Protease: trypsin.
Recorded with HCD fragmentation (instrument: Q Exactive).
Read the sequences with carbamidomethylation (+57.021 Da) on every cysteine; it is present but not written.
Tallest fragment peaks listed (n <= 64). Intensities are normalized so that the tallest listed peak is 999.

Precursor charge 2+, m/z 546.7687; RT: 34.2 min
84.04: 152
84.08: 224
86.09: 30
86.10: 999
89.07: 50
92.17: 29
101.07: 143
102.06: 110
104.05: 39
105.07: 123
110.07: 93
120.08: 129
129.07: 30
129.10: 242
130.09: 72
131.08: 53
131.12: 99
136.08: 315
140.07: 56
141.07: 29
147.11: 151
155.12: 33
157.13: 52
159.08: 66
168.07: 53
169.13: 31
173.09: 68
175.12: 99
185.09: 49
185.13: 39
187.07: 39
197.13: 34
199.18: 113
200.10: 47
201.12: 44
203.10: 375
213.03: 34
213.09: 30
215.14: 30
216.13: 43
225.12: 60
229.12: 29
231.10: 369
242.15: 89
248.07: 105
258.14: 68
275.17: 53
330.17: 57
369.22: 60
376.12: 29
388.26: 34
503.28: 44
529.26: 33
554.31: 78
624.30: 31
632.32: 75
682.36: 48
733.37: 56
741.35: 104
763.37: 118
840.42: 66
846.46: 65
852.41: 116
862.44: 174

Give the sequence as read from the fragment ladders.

Converting the precursor at m/z 546.7687 (2+) to neutral mass gives 1091.523 Da.

y series, read from the C-terminus, starting from water plus a proton (19.018):
y1 147.11: +128.09 = K
y2 275.17: +128.06 = Q
y3 388.26: +113.09 = L/I
y4 503.28: +115.02 = D
y5 632.32: +129.04 = E
y6 763.37: +131.05 = M
y7 862.44: +99.07 = V
From the last y ion to the whole peptide (MH+): 230.09 = possibly E + T, or M + V

The b-ion series, read from the N-terminus, with a start of 1.007 (one proton):
b2 231.10: +230.09 = possibly E + T, or M + V
b3 330.17: +99.07 = V

These singly charged ions give only part of the sequence: [gap 230.09]VMEDLQK. L stands for leucine or isoleucine, which have the same mass.

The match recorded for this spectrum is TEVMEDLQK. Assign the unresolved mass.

230.09: TE, 230.090 by calculation
The whole peptide comes to 1091.517 Da, against 1091.523 measured.

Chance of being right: 0.99
Labelled peaks: 147.11 [y1] | 275.17 [y2] | 388.26 [y3] | 503.28 [y4] | 632.32 [y5] | 763.37 [y6] | 862.44 [y7] | 231.10 [b2] | 330.17 [b3] | 129.10 [y1-H2O] | 130.09 [y1-NH3] | 258.14 [y2-NH3] | 213.09 [b2-H2O] | 203.10 [a2] | 201.12 [internal-EV-CO] | 229.12 [internal-EV] | 242.15 [internal-LQ] | 376.12 [internal-MED] | 84.04 [Imm-E-H2O] | 84.08 [Imm-K-NH3] | 86.10 [Imm-L/I] | 101.07 [Imm-Q] | 102.06 [Imm-E] | 104.05 [Imm-M]